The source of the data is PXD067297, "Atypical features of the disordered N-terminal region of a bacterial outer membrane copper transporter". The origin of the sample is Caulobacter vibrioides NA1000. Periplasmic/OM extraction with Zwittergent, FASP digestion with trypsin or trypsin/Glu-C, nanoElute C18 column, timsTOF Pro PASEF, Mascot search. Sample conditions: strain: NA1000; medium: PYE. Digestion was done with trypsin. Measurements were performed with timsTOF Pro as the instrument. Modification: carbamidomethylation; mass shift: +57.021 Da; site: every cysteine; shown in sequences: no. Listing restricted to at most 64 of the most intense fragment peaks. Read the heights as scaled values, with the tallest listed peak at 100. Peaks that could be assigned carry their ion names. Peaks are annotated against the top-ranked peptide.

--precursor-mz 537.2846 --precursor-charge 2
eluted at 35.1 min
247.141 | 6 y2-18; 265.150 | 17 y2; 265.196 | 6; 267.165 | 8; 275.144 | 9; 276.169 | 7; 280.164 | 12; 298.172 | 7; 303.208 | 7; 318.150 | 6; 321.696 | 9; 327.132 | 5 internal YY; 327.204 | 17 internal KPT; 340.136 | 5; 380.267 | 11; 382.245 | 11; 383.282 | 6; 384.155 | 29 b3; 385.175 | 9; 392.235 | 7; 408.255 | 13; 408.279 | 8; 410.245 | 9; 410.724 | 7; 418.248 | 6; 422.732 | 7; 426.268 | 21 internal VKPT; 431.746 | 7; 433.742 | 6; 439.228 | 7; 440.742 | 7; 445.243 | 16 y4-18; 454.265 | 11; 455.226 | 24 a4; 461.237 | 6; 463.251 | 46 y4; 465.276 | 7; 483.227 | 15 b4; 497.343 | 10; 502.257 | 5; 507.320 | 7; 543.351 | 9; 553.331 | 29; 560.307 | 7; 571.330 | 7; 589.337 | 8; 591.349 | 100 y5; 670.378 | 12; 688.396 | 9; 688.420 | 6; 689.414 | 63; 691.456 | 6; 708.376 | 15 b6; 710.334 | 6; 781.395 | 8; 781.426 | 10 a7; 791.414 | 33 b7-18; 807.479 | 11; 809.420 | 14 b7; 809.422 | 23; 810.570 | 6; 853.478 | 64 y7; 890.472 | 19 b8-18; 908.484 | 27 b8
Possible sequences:
* GYYVKPTVF, firm, 99%
Bonds covered: 7 of 8
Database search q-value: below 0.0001
Stretches of unproven order: G1-Y2